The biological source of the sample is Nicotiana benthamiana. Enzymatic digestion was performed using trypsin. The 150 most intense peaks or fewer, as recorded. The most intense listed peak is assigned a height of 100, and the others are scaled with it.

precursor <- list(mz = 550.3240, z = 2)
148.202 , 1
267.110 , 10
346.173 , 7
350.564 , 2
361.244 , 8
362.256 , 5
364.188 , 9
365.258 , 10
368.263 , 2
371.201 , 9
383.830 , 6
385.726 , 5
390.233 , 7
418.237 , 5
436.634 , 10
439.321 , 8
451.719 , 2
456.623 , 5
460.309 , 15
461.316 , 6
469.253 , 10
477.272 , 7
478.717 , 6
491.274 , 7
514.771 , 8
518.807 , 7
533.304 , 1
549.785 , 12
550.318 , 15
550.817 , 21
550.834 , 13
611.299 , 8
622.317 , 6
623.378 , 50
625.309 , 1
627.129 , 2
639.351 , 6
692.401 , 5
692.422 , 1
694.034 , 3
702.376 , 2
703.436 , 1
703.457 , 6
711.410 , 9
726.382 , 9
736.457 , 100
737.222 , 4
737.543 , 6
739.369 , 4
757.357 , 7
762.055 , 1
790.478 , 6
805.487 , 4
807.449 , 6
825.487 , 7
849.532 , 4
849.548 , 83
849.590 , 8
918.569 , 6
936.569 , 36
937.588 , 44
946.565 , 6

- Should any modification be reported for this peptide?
  Negative.

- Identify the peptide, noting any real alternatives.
    YSLIYVITK | confident

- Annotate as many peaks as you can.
  361.244 y3, 460.309 y4, 623.378 y5, 736.457 y6, 849.548 y7, 936.569 y8, 364.188 b3, 477.272 b4, 918.569 y8-H2O, 346.173 b3-H2O, 622.317 b5-H2O, 461.316 y4 iso1